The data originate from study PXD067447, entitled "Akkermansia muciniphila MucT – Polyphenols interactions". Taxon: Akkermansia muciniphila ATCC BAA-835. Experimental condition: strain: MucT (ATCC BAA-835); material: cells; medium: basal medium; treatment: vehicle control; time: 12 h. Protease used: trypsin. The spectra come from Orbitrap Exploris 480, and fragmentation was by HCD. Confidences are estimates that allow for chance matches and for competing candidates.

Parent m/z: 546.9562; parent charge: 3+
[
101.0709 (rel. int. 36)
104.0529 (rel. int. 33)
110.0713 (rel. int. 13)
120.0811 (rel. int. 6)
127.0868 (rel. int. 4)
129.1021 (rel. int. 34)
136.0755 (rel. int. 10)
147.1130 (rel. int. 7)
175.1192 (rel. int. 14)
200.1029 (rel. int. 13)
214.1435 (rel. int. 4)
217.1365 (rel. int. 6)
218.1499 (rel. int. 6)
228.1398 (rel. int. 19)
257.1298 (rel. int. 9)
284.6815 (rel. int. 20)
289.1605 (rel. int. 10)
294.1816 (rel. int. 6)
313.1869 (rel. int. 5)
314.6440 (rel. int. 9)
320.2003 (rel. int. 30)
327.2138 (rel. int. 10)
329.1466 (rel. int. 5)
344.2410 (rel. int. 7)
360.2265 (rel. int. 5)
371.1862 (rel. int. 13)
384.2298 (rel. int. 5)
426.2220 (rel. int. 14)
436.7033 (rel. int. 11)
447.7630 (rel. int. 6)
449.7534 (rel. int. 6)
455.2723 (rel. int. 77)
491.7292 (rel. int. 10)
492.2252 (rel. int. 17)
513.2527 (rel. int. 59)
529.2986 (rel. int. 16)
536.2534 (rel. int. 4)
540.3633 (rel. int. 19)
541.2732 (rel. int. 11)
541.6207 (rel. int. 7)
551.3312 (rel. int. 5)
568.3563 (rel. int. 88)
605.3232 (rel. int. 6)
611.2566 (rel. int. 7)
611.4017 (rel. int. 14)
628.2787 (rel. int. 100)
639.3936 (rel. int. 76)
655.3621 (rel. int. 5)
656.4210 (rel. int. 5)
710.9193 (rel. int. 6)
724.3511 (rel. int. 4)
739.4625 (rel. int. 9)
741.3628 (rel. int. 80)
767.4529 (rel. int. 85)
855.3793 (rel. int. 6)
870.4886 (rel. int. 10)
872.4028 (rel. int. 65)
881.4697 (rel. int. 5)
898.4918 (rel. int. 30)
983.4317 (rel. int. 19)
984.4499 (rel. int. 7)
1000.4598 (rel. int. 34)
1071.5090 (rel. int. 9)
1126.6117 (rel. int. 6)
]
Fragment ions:
mz,ion
175.1192,y1
289.1605,y2
426.2220,y3
513.2527,y4
257.1298,y4 2+
628.2787,y5
314.6440,y5 2+
741.3628,y6
371.1862,y6 2+
872.4028,y7
436.7033,y7 2+
1000.4598,y8
1071.5090,y9
536.2534,y9 2+
327.2138,b3
455.2723,b4
228.1398,b4 2+
568.3563,b5
284.6815,b5 2+
639.3936,b6
320.2003,b6 2+
767.4529,b7
384.2298,b7 2+
898.4918,b8
449.7534,b8 2+
1126.6117,b10
611.2566,y5-NH3
855.3793,y7-NH3
983.4317,y8-NH3
491.7292,y8-H2O 2+
492.2252,y8-NH3 2+
551.3312,b5-NH3
881.4697,b8-NH3
540.3633,a5
611.4017,a6
541.2732,precursor-NH3 3+
200.1029,AQ internal
313.1869,QLA internal
101.0709,Imm-Q
104.0529,Imm-M
110.0713,Imm-H
Peptide call: RAVQLAQMLDSHNR
Assignment confidence: very strong
Alternatives: none in contention
Modifications: none
Precursor error: +2.9 ppm
Explained intensity: 86%
Bonds covered: 11 of 13
Taxon: Akkermansia muciniphila
Order taken from the database: R1-V3